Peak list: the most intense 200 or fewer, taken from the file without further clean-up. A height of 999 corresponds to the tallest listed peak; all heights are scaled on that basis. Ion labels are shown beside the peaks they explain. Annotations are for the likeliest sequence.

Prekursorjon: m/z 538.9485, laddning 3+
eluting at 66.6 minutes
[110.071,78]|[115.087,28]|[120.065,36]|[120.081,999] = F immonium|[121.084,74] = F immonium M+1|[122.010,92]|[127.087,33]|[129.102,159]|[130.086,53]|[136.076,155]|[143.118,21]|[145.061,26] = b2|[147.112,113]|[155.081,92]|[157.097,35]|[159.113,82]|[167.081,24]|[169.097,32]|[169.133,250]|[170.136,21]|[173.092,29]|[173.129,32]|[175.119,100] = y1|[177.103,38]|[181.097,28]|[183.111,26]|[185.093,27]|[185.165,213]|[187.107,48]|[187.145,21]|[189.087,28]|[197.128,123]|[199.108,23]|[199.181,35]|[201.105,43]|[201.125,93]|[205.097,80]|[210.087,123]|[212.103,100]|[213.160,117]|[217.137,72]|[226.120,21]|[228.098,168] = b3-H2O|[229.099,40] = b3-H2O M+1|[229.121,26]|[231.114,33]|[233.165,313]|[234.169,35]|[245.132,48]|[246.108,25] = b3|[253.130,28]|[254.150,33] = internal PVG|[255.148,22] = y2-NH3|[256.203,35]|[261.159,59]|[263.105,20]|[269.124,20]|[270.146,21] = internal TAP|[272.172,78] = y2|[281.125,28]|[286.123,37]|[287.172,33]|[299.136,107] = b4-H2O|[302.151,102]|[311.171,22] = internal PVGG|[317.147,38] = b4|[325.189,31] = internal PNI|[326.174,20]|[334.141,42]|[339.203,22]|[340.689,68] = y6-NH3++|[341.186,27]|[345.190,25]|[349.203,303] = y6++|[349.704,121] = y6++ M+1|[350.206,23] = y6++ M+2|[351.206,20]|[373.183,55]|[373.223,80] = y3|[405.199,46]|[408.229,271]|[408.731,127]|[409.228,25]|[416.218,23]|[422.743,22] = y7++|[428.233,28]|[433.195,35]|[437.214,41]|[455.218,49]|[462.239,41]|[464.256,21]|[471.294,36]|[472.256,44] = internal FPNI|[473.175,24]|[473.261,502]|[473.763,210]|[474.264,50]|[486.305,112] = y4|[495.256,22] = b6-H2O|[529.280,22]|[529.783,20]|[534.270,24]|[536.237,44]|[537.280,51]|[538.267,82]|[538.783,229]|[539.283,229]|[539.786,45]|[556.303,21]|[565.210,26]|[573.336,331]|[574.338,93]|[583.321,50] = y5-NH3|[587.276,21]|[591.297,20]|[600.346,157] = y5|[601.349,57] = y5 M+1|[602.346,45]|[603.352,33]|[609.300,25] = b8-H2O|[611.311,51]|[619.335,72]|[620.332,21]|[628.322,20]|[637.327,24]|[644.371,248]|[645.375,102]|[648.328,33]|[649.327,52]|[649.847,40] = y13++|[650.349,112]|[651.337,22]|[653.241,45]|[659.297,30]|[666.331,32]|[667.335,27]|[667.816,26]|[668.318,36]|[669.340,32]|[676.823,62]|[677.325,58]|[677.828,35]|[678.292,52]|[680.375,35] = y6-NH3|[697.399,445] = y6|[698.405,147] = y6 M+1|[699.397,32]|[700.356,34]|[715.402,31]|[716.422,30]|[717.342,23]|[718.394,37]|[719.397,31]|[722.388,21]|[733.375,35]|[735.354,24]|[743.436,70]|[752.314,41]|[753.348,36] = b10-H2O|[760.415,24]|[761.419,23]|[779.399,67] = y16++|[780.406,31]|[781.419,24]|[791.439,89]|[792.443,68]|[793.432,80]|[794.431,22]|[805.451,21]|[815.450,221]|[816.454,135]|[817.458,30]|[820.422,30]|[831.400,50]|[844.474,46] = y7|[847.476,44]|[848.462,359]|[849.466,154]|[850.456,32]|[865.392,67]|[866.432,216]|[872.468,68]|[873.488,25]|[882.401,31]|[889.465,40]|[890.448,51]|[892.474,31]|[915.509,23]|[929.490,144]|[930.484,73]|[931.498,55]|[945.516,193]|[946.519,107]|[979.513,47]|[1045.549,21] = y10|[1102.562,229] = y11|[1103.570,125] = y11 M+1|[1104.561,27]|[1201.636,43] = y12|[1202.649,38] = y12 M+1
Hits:
1. GSTAPVGGGSFPNITPR (99%)
Chemical formula: C70H111N21O23
Theoretical neutral mass: 1613.8162 Da
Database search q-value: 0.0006
Precursor neutral mass: 1613.824 Da

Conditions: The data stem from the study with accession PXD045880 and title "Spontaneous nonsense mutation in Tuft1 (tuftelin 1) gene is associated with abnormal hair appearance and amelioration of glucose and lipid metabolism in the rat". Derived from Rattus norvegicus. Sample conditions: strain: BXH6 recombinant inbred; material: liver; genotype: wild type. Cleavage enzyme: trypsin. Acquisition details: instrument Orbitrap Exploris 480, fragmentation HCD.